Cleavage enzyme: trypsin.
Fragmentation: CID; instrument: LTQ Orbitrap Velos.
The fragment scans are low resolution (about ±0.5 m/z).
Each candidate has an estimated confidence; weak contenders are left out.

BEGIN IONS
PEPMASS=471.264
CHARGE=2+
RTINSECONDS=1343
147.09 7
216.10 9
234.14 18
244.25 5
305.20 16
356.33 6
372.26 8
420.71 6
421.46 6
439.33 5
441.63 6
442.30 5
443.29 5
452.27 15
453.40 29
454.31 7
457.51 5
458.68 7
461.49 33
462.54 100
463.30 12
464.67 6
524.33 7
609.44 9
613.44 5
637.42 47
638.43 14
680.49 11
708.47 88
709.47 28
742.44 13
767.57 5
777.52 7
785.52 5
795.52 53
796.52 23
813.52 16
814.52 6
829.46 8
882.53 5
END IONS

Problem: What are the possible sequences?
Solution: RYFGIASK
Confidence in the match: 0.98
Alternatives: nothing close

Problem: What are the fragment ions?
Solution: 462.54 parent-H2O++, 708.47 b6, 795.52 b7, 637.42 b5, 709.47 b6 isotope, 796.52 b7 isotope, 234.14 y2, 305.20 y3, 638.43 b5 isotope, 680.49 a6, 216.10 y2-H2O, 609.44 a5, 777.52 b7-H2O, 524.33 b4, 147.09 y1, 439.33 a3, 785.52 y7

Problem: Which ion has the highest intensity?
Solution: The signal at m/z 462.54 corresponds to parent-H2O++, namely the whole peptide after loss of water.

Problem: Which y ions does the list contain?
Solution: y1, y2, y3 and y7.

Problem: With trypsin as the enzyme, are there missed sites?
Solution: 1, after R1.